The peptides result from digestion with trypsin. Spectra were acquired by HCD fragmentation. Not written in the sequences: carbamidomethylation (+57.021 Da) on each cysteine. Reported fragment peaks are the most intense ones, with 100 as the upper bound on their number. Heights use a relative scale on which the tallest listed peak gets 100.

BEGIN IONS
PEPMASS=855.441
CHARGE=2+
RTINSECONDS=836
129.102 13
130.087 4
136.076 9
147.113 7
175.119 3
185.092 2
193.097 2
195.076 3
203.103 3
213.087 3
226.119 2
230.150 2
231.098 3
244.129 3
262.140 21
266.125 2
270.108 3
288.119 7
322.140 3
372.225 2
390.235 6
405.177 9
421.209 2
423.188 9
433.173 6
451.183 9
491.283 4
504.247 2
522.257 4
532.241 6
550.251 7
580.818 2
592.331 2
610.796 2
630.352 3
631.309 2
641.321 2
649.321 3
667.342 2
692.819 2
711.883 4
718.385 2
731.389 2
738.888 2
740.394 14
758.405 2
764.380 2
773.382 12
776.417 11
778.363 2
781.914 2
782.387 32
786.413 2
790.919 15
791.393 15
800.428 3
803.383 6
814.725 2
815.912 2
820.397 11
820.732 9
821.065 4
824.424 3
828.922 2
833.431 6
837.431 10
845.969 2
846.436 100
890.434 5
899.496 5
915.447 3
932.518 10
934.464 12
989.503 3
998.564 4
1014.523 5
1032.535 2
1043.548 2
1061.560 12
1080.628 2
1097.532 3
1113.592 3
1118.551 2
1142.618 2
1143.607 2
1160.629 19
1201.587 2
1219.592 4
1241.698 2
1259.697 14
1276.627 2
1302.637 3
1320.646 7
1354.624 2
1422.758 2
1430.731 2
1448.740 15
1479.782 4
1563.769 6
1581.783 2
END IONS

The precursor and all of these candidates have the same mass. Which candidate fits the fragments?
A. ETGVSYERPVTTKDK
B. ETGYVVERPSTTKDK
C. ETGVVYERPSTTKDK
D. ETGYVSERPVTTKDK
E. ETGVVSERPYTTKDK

Answer B: ETGYVVERPSTTKDK.

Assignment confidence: almost certain, 99%
Explained peaks: 129.10 y1-H2O; 130.09 y1-NH3; 136.08 immonium Y; 147.11 y1; 185.09 int(PS); 203.10 a2; 213.09 b2-H2O; 230.15 int(TK); 231.10 b2; 244.13 y2-H2O; 262.14 y2; 270.11 b3-H2O; 288.12 b3; 322.14 int(TGY); 372.23 y3-H2O; 390.24 y3; 421.21 int(TGYV); 423.19 a4; 433.17 b4-H2O; 451.18 b4; 491.28 y4; 522.26 a5; 532.24 b5-H2O; 550.25 b5; 580.82 y10 2+; 592.33 y5; 630.35 y11 2+; 631.31 b6-H2O; 649.32 b6; 711.88 y12 2+; 731.39 y13-H2O 2+; 740.39 y13 2+; 758.41 y7-H2O; 773.38 b14-H2O 2+; 776.42 y7; 778.36 b7; 781.91 y14-H2O 2+; 782.39 b14 2+; 790.92 y14 2+; 846.44 p-H2O 2+; 932.52 y8; 934.46 b8; 1043.55 y9-H2O; 1061.56 y9; 1118.55 b10; 1142.62 y10-H2O; 1143.61 y10-NH3; 1160.63 y10; 1201.59 b11-H2O; 1219.59 b11; 1241.70 y11-H2O; 1259.70 y11; 1302.64 b12-H2O; 1320.65 b12; 1422.76 y12; 1430.73 b13-H2O; 1448.74 b13; 1479.78 y13; 1563.77 b14